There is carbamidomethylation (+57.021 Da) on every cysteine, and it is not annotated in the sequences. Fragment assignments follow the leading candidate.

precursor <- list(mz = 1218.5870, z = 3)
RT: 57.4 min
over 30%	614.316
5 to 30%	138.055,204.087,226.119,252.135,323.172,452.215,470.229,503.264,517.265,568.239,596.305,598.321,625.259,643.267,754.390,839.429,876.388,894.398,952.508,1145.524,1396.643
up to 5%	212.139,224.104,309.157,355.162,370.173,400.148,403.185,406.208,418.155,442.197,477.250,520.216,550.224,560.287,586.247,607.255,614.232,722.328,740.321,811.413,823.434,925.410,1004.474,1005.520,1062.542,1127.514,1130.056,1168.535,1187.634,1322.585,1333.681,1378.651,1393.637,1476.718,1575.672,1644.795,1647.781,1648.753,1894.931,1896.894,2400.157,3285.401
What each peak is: 517.265 -> y4 | 614.316 -> y5 +P | 839.429 -> y7 +PQ | 952.508 -> y8 +L | 1333.681 -> y11 +FSF | 418.155 -> b5 | 586.247 -> b7 +PA | 643.267 -> b8 +G | 740.321 -> b9 +P | 894.398 -> b11 +PG | 1145.524 -> b14 +PPG | 1396.643 -> b17 +PPG | 1647.781 -> b20 +PPG | 596.305 -> y5-H2O | 400.148 -> b5-H2O | 568.239 -> b7-H2O | 625.259 -> b8-H2O | 876.388 -> b11-H2O | 1127.514 -> b14-H2O | 1378.651 -> b17-H2O | 226.119 -> int. PQ | 252.135 -> int. GPP | 309.157 -> int. GPPG | 323.172 -> int. PQP | 406.208 -> int. PGPPG | 477.250 -> int. PAGPPG | 503.264 -> int. PPGPPG
Peptide matches:
1) TGDSGPAGPPGPPGPPGPPGPPSGGYDFSFLPQPP[Oxidation]QEK (35%)
2) other (65%)
Neutral mass: 3652.739 Da

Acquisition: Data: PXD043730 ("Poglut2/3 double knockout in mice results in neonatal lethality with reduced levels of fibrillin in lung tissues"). Species sampled: Mus musculus. Protease: trypsin. The mass spectrometer used was Q Exactive, with HCD as the fragmentation method.